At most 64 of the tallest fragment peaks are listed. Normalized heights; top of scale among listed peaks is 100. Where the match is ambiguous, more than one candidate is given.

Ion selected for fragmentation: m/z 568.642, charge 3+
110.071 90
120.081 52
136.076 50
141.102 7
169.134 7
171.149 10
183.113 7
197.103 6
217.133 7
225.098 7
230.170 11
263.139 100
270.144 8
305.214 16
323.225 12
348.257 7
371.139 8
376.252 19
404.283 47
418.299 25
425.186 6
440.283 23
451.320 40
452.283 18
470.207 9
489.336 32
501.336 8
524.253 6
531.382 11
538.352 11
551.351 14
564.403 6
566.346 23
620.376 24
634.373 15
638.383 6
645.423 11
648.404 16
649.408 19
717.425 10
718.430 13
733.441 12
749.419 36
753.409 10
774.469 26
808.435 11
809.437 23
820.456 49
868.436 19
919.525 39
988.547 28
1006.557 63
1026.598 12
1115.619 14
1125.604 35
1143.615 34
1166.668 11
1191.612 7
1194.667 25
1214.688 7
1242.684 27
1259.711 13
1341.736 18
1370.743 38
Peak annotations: 263.139 -> y2+, 110.071 -> imm(H), 1006.557 -> b7+, 120.081 -> imm(F), 820.456 -> b5+, 919.525 -> b6+, 1370.743 -> b10+, 749.419 -> b4+, 1125.604 -> b8-H2O+, 1143.615 -> b8+, 489.336 -> b2+, 988.547 -> b7-H2O+, 1242.684 -> b9+, 620.376 -> b3+, 376.252 -> b1+, 305.214 -> tag ion, 1115.619 -> a8+, 348.257 -> a1+, 1214.688 -> a9+, 225.098 -> internal-SH, 197.103 -> internal-SH-CO
ID: [+304.2071]-ALMEAVSHVQAPF [almost certain, 99%]
PTMs: a TMTpro tag on the N-terminus; Elemental formula: C71[13C]7H123N17[15N]2O21S; Calculated mass: 1702.9037 Da; Intensity explained: 53%; Backbone bonds with an ion: 11 of 12; Precursor neutral mass: 1702.904 Da

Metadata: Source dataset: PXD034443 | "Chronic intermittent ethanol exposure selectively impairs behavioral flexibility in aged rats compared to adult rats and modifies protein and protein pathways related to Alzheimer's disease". The sample comes from Rattus norvegicus. The sample: material: hippocampus; time: young adult (8 weeks old at start); tmt mix: ethanol gavage and water gavage rats; fraction: 9. Peptides were produced with trypsin as the protease. The measurements were made on Q Exactive HF.